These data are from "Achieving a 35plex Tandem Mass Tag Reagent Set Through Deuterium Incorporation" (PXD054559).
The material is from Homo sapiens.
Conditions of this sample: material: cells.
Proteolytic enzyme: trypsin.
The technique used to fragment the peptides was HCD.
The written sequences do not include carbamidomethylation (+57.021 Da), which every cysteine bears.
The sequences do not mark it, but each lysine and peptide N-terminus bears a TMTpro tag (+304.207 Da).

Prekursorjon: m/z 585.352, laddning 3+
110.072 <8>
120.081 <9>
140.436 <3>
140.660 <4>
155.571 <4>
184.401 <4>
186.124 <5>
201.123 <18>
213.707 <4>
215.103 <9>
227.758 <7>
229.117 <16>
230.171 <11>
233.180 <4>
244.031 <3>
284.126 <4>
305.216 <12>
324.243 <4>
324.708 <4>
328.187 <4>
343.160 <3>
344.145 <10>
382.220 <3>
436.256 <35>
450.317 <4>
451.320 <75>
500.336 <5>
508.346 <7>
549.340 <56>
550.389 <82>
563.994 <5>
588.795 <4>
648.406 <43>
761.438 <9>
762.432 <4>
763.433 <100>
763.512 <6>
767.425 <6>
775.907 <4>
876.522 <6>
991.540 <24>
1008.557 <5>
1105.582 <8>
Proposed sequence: MIVDLDNVVK
Estimated confidence: 99%
Elemental formula: C66[13C]14H138N14[15N]4O22S | Monoisotopic mass: 1753.0305 Da | Explained intensity: 79% | Backbone bonds with an ion: 9 of 9 | Precursor neutral mass: 1753.034 Da | Peptide ends: one end was not made by the enzyme
Labelled peaks: 201.123 -> DL-CO internal | 215.103 -> VD internal | 229.117 -> DL internal | 305.216 -> intact tag | 328.187 -> IVD internal | 343.160 -> LDN internal | 344.145 -> DLD internal | 436.256 -> b1 | 451.320 -> y1 | 549.340 -> b2 | 550.389 -> y2 | 648.406 -> b3 | 763.433 -> b4 | 763.512 -> y4 | 876.522 -> b5 | 991.540 -> b6 | 1105.582 -> b7